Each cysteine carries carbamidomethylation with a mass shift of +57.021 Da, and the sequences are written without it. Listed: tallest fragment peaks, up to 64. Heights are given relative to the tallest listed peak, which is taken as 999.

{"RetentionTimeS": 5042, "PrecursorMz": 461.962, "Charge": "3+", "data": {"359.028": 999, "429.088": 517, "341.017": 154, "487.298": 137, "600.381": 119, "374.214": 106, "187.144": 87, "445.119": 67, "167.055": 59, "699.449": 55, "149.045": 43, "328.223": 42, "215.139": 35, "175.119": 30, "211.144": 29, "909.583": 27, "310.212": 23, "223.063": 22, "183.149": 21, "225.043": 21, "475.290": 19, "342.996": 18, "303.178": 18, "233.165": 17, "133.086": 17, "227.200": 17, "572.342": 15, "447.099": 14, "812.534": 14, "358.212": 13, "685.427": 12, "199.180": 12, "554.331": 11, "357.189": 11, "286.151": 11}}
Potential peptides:
* TIIFPLVILAQR - 99%
Mods: none
Formula: C67H114N16O15
Monoisotopic mass: 1382.8650 Da
Bond coverage: 10 of 11
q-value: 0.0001
Protein's organism: Drosophila melanogaster
Annotated peaks: {"175.119": "y1", "187.144": "a2", "215.139": "b2", "286.151": "y2-NH3", "303.178": "y2", "310.212": "b3-H2O", "328.223": "b3", "357.189": "y3-NH3", "358.212": "int(IFP)", "374.214": "y3", "475.290": "b4", "487.298": "y4", "554.331": "b5-H2O", "572.342": "b5", "600.381": "y5", "685.427": "b6", "699.449": "y6", "812.534": "y7", "909.583": "y8"}

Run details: organism=Drosophila melanogaster. Sample conditions: material: ovary; genotype: transgenic Zucchini-TurboID; treatment: bait: Zucchini-TurboID; extract: streptavidin-enriched biotinylated peptides. Protease: trypsin. Mass spectrometer: Orbitrap Eclipse. Fragmentation method: HCD.